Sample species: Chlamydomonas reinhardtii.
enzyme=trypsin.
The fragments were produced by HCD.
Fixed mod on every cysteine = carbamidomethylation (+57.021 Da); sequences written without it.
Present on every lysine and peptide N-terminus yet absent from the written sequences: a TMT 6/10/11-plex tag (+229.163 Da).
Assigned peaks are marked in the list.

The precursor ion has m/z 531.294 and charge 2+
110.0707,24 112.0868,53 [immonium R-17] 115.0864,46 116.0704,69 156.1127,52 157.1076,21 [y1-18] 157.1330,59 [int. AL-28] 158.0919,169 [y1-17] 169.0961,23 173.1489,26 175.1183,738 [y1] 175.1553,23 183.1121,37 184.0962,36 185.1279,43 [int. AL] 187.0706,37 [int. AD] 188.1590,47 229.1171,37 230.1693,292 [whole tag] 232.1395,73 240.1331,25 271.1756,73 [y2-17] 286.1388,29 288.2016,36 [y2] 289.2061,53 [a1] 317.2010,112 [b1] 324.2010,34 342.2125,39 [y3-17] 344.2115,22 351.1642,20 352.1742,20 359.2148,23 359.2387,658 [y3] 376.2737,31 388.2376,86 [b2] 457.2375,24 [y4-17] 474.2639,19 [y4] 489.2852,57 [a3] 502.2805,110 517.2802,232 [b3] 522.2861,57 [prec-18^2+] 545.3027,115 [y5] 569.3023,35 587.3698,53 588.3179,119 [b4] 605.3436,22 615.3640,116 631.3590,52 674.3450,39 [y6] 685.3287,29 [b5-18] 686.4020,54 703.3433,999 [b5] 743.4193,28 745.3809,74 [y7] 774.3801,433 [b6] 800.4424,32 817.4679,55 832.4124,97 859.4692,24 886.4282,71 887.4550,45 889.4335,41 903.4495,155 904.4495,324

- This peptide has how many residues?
  8 residues.

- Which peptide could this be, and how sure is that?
  SAEADALR 0.99

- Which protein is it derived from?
  Cilia- and flagella-associated protein 157 (CFAP157, A8JID5), residues 887 to 894 (not unique: other genes encoding it, 1).

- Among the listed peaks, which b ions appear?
  b1, b2, b3, b4, b5 and b6.

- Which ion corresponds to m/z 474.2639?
  m/z 474.2639 = y4; the last 4 residues (DALR), charge 1+.